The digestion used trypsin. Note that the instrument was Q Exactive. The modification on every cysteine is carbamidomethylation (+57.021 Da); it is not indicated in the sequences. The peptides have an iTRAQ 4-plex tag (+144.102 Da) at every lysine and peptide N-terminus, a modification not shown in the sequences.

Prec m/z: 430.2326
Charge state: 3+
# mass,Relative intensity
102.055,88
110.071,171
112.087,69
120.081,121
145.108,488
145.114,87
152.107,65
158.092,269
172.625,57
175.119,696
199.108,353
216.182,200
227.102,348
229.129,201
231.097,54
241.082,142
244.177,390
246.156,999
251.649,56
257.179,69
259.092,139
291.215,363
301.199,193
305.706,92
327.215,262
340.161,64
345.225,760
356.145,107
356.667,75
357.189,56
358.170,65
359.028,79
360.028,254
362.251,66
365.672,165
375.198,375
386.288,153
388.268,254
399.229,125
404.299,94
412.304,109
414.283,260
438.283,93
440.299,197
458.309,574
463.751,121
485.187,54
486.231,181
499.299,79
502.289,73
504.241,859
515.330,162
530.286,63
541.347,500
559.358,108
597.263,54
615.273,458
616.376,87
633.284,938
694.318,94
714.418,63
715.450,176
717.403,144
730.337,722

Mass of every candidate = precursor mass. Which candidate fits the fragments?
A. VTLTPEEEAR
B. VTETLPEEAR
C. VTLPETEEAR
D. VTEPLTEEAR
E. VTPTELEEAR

A fits best. Per candidate, the matched b and y ions number 11 for A, 6 for B, 7 for C, 6 for D and 6 for E.

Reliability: almost certain
Matched peaks: 246.156 y(2), 633.284 y(5), 504.241 y(4), 345.225 b(2), 730.337 y(6), 175.119 y(1), 458.309 b(3), 541.347 b(4)-H2O, 145.108 intact tag, 615.273 y(5)-H2O, 244.177 b(1), 375.198 y(3), 199.108 internal TP, 227.102 internal PE, 158.092 y(1)-NH3, 327.215 b(2)-H2O, 229.129 y(2)-NH3, 216.182 a(1), 440.299 b(3)-H2O, 486.231 y(4)-H2O, 365.672 y(6)++, 241.082 internal EE-H2O, 259.092 internal EE, 559.358 b(4), 356.145 internal PEE, 102.055 Imm-E, 356.667 y(6)-H2O++, 112.087 Imm-R-NH3, 358.170 y(3)-NH3, 357.189 y(3)-H2O, 485.187 internal PEEE, 231.097 internal EE-CO